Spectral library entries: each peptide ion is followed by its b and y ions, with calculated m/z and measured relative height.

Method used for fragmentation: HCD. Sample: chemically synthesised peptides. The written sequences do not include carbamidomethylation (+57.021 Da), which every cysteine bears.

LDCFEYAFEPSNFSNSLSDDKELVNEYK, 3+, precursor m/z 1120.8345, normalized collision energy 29
147.113 -- 2 y1+
229.118 -- 6 b2+
310.176 -- 14 y2+
389.149 -- 30 b3+
439.219 -- 5 y3+
536.217 -- 5 b4+
553.262 -- 23 y4+
652.330 -- 10 y5+
665.260 -- 14 b5+
670.322 -- 2 y11++
765.414 -- 8 y6+
770.380 -- 1 y13++
827.402 -- 2 y14++
828.323 -- 6 b6+
870.918 -- 4 y15++
894.457 -- 6 y7+
899.360 -- 8 b7+
944.452 -- 4 y16++
1001.474 -- 5 y17++
1022.552 -- 7 y8+
1044.990 -- 4 y18++
1046.429 -- 3 b8+
1093.516 -- 100 y19++
1137.579 -- 9 y9+
1158.037 -- 20 y20++
1175.471 -- 4 b9+
1231.572 -- 28 y21++
1252.606 -- 3 y10+
1267.090 -- 24 y22++
1339.638 -- 12 y11+
1348.622 -- 15 y23++
1404.621 -- 3 b24++
1452.722 -- 4 y12+
1486.677 -- 2 y25++
1539.754 -- 4 y13+
1653.797 -- 3 y14+
1740.829 -- 5 y15+

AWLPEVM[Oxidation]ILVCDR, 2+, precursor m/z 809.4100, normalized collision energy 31
175.119 -- 9 y1+
258.124 -- 100 b2+
290.146 -- 2 y2+
371.208 -- 7 b3+
450.177 -- 14 y3+
511.262 -- 2 y8++
549.245 -- 19 y4+
624.310 -- 85 y10++
662.329 -- 24 y5+
680.852 -- 15 y11++
775.413 -- 15 y6+
922.448 -- 18 y7+
1021.517 -- 19 y8+
1150.559 -- 8 y9+
1247.612 -- 64 y10+
1360.696 -- 4 y11+

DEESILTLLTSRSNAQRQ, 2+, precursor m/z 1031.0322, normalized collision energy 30
147.076 -- 4 y1+
245.077 -- 6 b2+
374.119 -- 4 b3+
461.151 -- 7 b4+
574.235 -- 5 b5+
687.320 -- 5 b6+
703.348 -- 5 y6+
788.367 -- 5 b7+
800.960 -- 4 y14++
844.476 -- 22 y15++
908.997 -- 26 y16++
957.998 -- 26 b17++
973.519 -- 100 y17++
1358.716 -- 5 b12+

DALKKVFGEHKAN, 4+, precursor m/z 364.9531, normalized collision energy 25
133.061 -- 10 y1+
187.071 -- 25 b2+
204.098 -- 4 y2+
235.130 -- 8 y4++
268.133 -- 1 y7+++
299.651 -- 1 y5++
300.155 -- 4 b3+
301.156 -- 4 y8+++
328.162 -- 14 y6++
328.211 -- 6 b6++
332.193 -- 28 y3+
343.854 -- 3 y9+++
375.873 -- 7 b10+++
386.552 -- 16 y10+++
401.696 -- 55 y7++
418.572 -- 60 b11+++
424.247 -- 100 y11+++
428.250 -- 3 b4+
442.251 -- 41 b12+++
447.926 -- 46 y12+++
469.252 -- 13 y4+
494.777 -- 2 b9++
515.277 -- 31 y9++
556.345 -- 6 b5+
563.306 -- 5 b10++
579.325 -- 22 y10++
598.294 -- 2 y5+
627.354 -- 3 b11++
635.867 -- 3 y11++
655.316 -- 12 y6+
655.414 -- 1 b6+
802.384 -- 4 y7+
901.453 -- 2 y8+

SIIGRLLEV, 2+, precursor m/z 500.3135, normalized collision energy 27
118.086 -- 8 y1+
201.123 -- 30 b2+
247.129 -- 3 y2+
314.207 -- 2 b3+
320.711 -- 1 b6++
360.213 -- 1 y3+
377.253 -- 1 b7++
400.255 -- 13 y7++
441.774 -- 2 b8++
527.330 -- 2 b5+
629.398 -- 1 y5+
640.414 -- 3 b6+
686.420 -- 36 y6+
753.498 -- 18 b7+
799.504 -- 100 y7+
882.541 -- 16 b8+

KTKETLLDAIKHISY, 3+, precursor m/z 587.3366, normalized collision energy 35
182.081 -- 100 y1+
230.150 -- 23 b2+
269.113 -- 92 y2+
294.671 -- 2 b5++
351.213 -- 14 b6++
358.245 -- 7 b3+
380.721 -- 7 y6++
382.197 -- 4 y3+
407.755 -- 9 b7++
416.240 -- 15 y7++
465.269 -- 17 b8++
473.753 -- 10 y8++
487.287 -- 8 b4+
500.787 -- 7 b9++
519.256 -- 27 y4+
530.295 -- 9 y9++
557.329 -- 1 b10++
586.837 -- 4 y10++
588.335 -- 11 b5+
621.377 -- 2 b11++
637.361 -- 2 y11++
647.351 -- 31 y5+
689.906 -- 14 b12++
701.419 -- 32 b6+
701.882 -- 4 y12++
746.448 -- 20 b13++
760.435 -- 13 y6+
765.930 -- 8 y13++
789.964 -- 10 b14++
814.503 -- 7 b7+
816.454 -- 11 y14++
831.472 -- 12 y7+
929.530 -- 8 b8+
946.499 -- 22 y8+
1000.567 -- 8 b9+
1059.583 -- 6 y9+
1113.651 -- 6 b10+
1241.746 -- 2 b11+

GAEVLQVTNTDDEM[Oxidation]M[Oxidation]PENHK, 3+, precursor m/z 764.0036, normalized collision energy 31
129.066 -- 60 b2+
147.113 -- 19 y1+
258.108 -- 100 b3+
284.172 -- 11 y2+
357.177 -- 46 b4+
398.215 -- 15 y3+
470.261 -- 21 b5+
527.257 -- 11 y4+
598.320 -- 8 b6+
624.310 -- 59 y5+
689.766 -- 7 y11++
746.788 -- 8 y12++
771.345 -- 11 y6+
797.311 -- 33 y13++
846.846 -- 33 y14++
910.875 -- 9 y15++
918.381 -- 9 y7+
967.417 -- 15 y16++
1128.553 -- 18 b11+
1277.477 -- 8 y10+
1593.616 -- 7 y13+

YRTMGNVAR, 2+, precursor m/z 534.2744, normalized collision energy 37
175.119 -- 100 y1+
246.156 -- 8 y2+
320.172 -- 12 b2+
452.743 -- 11 y8++
516.289 -- 26 y5+
647.329 -- 39 y6+
723.324 -- 48 b6+
748.377 -- 88 y7+
822.393 -- 27 b7+
893.430 -- 33 b8+

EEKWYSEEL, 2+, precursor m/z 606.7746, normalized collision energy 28
132.102 -- 100 y1+
259.092 -- 33 b2+
261.145 -- 33 y2+
387.187 -- 4 b3+
390.187 -- 9 y3+
477.219 -- 12 y4+
573.267 -- 21 b4+
640.282 -- 7 y5+
736.330 -- 27 b5+
823.362 -- 34 b6+
826.362 -- 4 y6+
952.405 -- 37 b7+
954.457 -- 34 y7+
1081.447 -- 33 b8+
1083.499 -- 5 y8+

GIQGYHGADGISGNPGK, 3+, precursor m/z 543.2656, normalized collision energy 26
147.113 -- 2 y1+
171.113 -- 25 b2+
280.145 -- 8 y6++
299.171 -- 10 b3+
301.187 -- 17 y3+
336.687 -- 2 y7++
415.230 -- 2 y4+
472.251 -- 14 y5+
478.715 -- 2 b10++
555.270 -- 17 y12++
559.283 -- 64 y6+
578.773 -- 2 b12++
636.802 -- 3 y13++
656.315 -- 7 b6+
665.313 -- 89 y14++
672.367 -- 2 y7+
712.831 -- 7 b15++
713.337 -- 9 b7+
729.342 -- 100 y15++
844.416 -- 6 y9+
899.401 -- 5 b9+
915.453 -- 1 y10+
956.422 -- 21 b10+
972.474 -- 8 y11+
1069.506 -- 3 b11+

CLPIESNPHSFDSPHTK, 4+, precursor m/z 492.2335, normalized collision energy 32
147.113 -- 13 y1+
241.640 -- 6 y4++
248.160 -- 40 y2+
274.122 -- 71 b2+
285.156 -- 13 y5++
371.175 -- 8 b3+
384.853 -- 5 y10+++
385.219 -- 16 y3+
482.272 -- 32 y4+
484.259 -- 6 b4+
528.249 -- 19 y9++
564.937 -- 100 y15+++
568.264 -- 14 b10++
569.304 -- 41 y5+
576.775 -- 58 y10++
607.274 -- 5 b16+++
633.797 -- 7 y11++
677.313 -- 43 y12++
684.331 -- 17 y6+
700.333 -- 2 b6+
741.834 -- 97 y13++
742.827 -- 33 b13++
798.376 -- 50 y14++
831.400 -- 27 y7+
918.432 -- 73 y8+
1055.490 -- 11 y9+
1152.543 -- 17 y10+

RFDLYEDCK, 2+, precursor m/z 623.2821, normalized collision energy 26
147.113 -- 10 y1+
304.177 -- 1 b2+
307.143 -- 87 y2+
419.204 -- 16 b3+
422.170 -- 10 y3+
470.214 -- 1 b7++
532.288 -- 7 b4+
551.213 -- 4 y4+
695.351 -- 11 b5+
714.276 -- 3 y5+
824.394 -- 18 b6+
827.360 -- 9 y6+
939.421 -- 100 b7+
942.387 -- 2 y7+
1089.456 -- 2 y8+
1099.451 -- 14 b8+

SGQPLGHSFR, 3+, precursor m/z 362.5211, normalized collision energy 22
145.061 -- 14 b2+
175.119 -- 1 y1+
273.119 -- 6 b3+
273.643 -- 3 y4++
302.154 -- 10 y5++
358.696 -- 8 y6++
370.172 -- 1 b4+
407.222 -- 100 y7++
409.219 -- 7 y3+
471.251 -- 1 y8++
499.762 -- 4 y9++
546.278 -- 3 y4+
603.300 -- 23 y5+
716.384 -- 7 y6+
813.437 -- 4 y7+